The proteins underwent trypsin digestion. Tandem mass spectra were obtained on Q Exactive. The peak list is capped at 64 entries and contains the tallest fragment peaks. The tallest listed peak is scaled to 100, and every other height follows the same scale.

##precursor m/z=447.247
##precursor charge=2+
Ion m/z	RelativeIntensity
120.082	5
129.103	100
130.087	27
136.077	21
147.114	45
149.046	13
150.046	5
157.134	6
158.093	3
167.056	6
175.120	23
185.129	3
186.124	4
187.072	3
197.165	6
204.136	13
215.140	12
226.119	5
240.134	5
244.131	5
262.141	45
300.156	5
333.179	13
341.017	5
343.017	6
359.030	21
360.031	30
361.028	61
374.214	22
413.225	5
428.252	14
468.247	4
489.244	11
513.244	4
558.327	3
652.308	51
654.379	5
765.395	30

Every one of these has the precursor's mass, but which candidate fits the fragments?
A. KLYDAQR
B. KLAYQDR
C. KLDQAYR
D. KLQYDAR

Option A.

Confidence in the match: near certain, 99%
Fragment matches:
- immonium Y, 136.08
- y(1)-NH3, 158.09
- y(1), 175.12
- y(3), 374.21
- y(4), 489.24
- y(5), 652.31
- y(6), 765.40